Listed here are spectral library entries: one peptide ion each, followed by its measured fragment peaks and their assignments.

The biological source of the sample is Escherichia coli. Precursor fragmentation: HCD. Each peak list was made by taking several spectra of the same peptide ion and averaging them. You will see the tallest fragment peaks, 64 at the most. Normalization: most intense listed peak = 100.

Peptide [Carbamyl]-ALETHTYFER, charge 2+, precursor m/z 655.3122
```text
120.081,50% immonium F
129.103,18%
130.087,7%
136.076,17% immonium Y
143.119,5%
147.113,11%
157.110,7% y1-H2O
157.134,41%
158.093,9% y1-NH3
171.113,8%
175.120,71% y1
183.113,8%
185.092,6%
185.129,26%
187.145,8%
195.089,6%
197.129,6%
200.140,11% a2
211.120,6% int(TH-CO)
213.087,9%
215.140,10% int(LE-CO)
221.104,6% int(TH-H2O)
228.135,47% b2
229.134,6% b2 iso1
239.114,37% int(TH)
243.134,21% int(LE)
246.156,18%
262.118,8%
287.136,6% y2-NH3
302.672,10%
304.164,8% y2
314.172,8%
340.158,12% int(THT)
343.235,8%
344.184,5% int(LET)
350.147,6%
357.177,12% b3
417.699,33% y6-H2O++
426.704,29% y6++
434.205,7% y3-NH3
451.232,16% y3
468.222,18% y7-H2O++
477.227,17% y7++
519.253,18%
523.739,12%
532.745,15% y8-H2O++
541.754,7% y8++
590.292,9%
598.288,10% y9++
614.295,45% y4
624.806,12%
633.807,13%
637.797,5%
646.883,13%
697.340,8%
698.334,6%
715.342,100% y5
806.361,8%
834.393,8% y6-H2O
852.401,63% y6
935.444,6% y7-H2O
953.449,61% y7
1064.480,8% y8-H2O
1082.490,37% y8
```
Confidence: 0.99